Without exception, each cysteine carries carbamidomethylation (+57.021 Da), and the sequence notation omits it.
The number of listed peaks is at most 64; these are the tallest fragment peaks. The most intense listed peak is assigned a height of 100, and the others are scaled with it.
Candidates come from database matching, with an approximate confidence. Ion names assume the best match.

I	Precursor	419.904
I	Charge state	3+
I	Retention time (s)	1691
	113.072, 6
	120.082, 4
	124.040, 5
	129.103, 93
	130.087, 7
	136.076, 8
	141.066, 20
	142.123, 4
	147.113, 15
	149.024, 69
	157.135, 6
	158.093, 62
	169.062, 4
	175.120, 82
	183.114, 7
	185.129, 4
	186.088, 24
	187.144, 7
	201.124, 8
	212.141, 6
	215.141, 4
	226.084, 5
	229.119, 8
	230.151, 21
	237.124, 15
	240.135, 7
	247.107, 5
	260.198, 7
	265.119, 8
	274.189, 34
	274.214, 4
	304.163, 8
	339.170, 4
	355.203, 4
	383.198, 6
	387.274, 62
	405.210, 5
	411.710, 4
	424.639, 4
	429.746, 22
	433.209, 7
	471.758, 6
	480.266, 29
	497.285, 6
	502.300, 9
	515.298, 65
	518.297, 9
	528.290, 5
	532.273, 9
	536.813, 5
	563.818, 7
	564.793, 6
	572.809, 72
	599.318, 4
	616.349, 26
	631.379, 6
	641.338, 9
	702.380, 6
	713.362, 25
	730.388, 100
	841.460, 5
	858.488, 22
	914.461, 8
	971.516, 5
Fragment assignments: 175.120 -> y1, 274.189 -> y2, 387.274 -> y3, 502.300 -> y4, 616.349 -> y5, 730.388 -> y6, 858.488 -> y7, 429.746 -> y7^2+, 480.266 -> y8^2+, 536.813 -> y9^2+, 186.088 -> b2, 599.318 -> y5-NH3, 713.362 -> y6-NH3, 841.460 -> y7-NH3, 471.758 -> y8-NH3^2+, 563.818 -> y10-NH3^2+, 169.062 -> b2-NH3, 383.198 -> b4-NH3, 158.093 -> a2, 157.135 -> internal AI-CO, 185.129 -> internal AI, 187.144 -> internal IT-CO, 201.124 -> internal DL-CO, 212.141 -> internal TK-H2O, 215.141 -> internal IT, 229.119 -> internal DL, 230.151 -> internal TK
Candidate sequences: {"NAITKNNDLVR": 0.99}
Modified residues: none | Monoisotopic mass: 1256.6837 Da | Bonds covered: 9 of 10 | Organism: Homo sapiens | Observed mass: 1256.690 Da

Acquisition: The sample comes from Homo sapiens. The spectra were recorded with HCD fragmentation.